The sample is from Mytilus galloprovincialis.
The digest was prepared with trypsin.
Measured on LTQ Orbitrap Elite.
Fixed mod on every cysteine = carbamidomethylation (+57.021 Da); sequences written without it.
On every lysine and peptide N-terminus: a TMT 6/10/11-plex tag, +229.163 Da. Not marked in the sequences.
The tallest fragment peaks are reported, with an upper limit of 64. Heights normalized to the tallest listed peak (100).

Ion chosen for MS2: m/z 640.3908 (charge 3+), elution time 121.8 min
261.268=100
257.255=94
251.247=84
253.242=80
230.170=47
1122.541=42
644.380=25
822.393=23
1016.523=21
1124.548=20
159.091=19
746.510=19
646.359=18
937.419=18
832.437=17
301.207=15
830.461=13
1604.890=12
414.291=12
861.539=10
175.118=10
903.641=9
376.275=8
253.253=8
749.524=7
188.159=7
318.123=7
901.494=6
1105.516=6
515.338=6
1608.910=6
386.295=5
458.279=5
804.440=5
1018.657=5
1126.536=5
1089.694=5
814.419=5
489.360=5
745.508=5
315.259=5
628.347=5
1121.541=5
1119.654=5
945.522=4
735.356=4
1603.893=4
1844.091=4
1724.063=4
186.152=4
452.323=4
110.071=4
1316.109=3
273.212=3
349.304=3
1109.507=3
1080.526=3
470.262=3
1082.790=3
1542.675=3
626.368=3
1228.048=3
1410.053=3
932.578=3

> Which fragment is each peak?
y1 +K (376.275), y2 +L (489.360), y4 +GK (903.641), y4++ (452.323), y5 +N[+0.9840] (1018.657), y6 +A (1089.694), b1 +A (301.207), b2 +I (414.291), b3 +T (515.338), b4 +E (644.380), b5 +W (830.461), b6 +A (901.494), b7 +N[+0.9840] (1016.523), b4-H2O (626.368), a1 (273.212), a2 (386.295), W immonium (159.091), intact tag (230.170)

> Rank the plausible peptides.
AITEWAN[+0.9840]GKLK [0.99]

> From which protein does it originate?
Plastin-3 (MGAL_10B016256, A0A8B6C763), residues 512 to 522.

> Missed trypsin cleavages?
1 altogether: after K9.